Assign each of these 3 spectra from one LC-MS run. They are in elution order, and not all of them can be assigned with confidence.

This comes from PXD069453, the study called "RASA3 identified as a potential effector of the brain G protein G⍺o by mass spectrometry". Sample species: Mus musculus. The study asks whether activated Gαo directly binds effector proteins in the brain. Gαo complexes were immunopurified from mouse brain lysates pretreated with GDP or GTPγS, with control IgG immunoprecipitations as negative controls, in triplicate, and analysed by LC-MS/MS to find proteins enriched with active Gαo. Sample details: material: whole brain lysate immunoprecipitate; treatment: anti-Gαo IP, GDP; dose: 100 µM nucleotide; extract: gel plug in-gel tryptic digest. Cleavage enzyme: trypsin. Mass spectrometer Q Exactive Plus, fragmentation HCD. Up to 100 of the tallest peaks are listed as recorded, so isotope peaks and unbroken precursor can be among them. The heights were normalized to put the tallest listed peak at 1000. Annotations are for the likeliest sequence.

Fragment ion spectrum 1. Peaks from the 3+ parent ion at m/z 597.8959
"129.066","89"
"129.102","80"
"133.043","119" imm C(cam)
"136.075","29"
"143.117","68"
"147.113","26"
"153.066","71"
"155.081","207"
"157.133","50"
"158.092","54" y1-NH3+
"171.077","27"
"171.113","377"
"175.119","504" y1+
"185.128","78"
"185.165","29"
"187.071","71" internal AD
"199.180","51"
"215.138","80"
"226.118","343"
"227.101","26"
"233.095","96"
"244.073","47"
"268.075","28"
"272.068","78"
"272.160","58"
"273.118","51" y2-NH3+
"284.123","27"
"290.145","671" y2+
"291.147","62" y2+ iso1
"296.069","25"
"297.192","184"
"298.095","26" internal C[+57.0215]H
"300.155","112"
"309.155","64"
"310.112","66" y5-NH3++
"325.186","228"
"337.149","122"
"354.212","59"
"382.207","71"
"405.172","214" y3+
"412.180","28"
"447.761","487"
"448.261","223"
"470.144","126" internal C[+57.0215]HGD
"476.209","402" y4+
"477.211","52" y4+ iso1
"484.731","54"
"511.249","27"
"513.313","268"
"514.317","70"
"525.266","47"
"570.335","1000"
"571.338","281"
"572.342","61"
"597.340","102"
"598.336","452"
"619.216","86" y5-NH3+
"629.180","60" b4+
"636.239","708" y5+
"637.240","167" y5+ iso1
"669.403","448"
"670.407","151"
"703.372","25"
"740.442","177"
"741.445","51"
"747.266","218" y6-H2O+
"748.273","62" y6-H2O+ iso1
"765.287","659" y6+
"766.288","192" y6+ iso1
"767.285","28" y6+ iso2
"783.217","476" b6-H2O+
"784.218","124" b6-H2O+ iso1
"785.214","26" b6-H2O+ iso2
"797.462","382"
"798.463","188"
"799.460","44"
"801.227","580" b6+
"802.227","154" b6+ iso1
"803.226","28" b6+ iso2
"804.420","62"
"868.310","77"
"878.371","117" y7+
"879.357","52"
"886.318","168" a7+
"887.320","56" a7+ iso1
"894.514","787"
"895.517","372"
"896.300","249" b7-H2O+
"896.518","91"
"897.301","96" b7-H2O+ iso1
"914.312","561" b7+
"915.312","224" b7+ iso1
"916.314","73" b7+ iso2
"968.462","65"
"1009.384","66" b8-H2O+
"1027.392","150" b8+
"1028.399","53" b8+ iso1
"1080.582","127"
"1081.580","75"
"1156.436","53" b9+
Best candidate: [+42.0106]-EC[+57.0215]C[+57.0215]HGDLLEC[+57.0215]ADDR
Match confidence: medium
Competing matches: none

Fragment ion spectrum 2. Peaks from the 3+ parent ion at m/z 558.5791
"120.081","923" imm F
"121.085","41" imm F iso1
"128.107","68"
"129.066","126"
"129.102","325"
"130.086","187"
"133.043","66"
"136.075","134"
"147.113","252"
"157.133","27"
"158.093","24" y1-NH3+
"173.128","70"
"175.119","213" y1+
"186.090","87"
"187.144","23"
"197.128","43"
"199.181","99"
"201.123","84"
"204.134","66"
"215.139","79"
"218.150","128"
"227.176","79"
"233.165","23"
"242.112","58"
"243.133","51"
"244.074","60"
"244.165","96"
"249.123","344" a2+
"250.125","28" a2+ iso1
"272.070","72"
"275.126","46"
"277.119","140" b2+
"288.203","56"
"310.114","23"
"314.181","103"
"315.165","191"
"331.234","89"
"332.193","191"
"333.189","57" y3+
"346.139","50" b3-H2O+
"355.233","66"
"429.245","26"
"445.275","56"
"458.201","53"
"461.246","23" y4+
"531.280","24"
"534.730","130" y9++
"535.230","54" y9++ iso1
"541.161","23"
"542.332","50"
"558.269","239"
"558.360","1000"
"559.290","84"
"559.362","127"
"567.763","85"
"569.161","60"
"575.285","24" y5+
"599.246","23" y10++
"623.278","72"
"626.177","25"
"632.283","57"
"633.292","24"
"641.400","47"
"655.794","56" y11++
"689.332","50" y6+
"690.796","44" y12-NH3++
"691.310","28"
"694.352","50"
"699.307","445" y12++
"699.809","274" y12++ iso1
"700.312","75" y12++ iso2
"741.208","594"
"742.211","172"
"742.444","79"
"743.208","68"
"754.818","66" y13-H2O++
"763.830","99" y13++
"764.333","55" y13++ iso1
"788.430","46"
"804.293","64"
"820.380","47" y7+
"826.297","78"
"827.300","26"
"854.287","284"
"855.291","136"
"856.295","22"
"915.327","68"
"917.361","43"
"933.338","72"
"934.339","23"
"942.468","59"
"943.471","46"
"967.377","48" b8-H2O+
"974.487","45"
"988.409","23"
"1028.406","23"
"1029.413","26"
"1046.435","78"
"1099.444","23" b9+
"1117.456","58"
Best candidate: FESLEPEMNNQASR and a sodium ion in place of a proton (+21.982 Da), position not fixed by the fragments
Match confidence: fairly high
Competing matches: none

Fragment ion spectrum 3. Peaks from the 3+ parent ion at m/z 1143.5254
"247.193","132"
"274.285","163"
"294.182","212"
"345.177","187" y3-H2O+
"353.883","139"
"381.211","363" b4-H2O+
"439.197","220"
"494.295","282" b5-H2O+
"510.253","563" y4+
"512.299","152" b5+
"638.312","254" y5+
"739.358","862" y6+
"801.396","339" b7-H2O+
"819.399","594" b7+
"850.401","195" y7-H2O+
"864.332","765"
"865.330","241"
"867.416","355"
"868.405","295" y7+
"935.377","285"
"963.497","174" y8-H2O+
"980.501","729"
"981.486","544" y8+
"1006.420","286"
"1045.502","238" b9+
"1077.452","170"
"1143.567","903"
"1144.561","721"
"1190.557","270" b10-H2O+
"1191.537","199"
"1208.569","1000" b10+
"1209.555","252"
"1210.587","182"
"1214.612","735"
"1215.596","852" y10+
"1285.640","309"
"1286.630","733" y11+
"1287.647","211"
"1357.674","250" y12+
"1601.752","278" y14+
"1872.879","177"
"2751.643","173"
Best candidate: SPLTIC[+57.0215]FPEYPGSNTYEDAAAYIQ[+0.9840]TQFESK
Match confidence: low
Competing matches: SPLTIC[+57.0215]FPEYPGSNTYEDAAAYIQTQFESK as its M+1 isotope - very low